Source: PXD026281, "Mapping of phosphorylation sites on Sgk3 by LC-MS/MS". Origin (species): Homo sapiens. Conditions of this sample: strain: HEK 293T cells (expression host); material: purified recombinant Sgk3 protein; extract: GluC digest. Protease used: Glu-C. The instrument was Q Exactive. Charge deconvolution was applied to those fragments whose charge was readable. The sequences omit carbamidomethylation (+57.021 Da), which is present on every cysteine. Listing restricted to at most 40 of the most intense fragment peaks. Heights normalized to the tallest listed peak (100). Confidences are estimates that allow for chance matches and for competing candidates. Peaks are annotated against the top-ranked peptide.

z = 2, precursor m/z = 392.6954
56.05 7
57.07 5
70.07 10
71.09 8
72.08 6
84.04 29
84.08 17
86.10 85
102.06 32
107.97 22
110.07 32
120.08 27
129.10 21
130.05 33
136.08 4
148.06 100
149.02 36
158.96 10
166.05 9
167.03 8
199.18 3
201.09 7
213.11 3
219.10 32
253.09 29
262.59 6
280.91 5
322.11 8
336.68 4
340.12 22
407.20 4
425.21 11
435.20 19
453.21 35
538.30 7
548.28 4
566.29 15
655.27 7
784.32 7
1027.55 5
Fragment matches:
ion	m/z
y1 +E	148.06
y2 +A	219.10
b2 +HD	253.09
b3 +S	340.12
b4 +I	453.21
b5 +L	566.29
y1-H2O	130.05
y2-H2O	201.09
b3-H2O	322.11
b4-H2O	435.20
b5-H2O	548.28
a4	425.21
a5	538.30
imm(E-H2O)	84.04
imm(L/I)	86.10
imm(E)	102.06
imm(H)	110.07
Call: HDSILAE, secure
Elemental formula: C33H53N9O13
Mass error: -0.0 ppm
Bond coverage: 5 of 6
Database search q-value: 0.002
Protein: Threonine--tRNA ligase 1, cytoplasmic (TARS1, P26639)
Position in protein: 68-74
Residues whose order the peaks leave open: H1-D2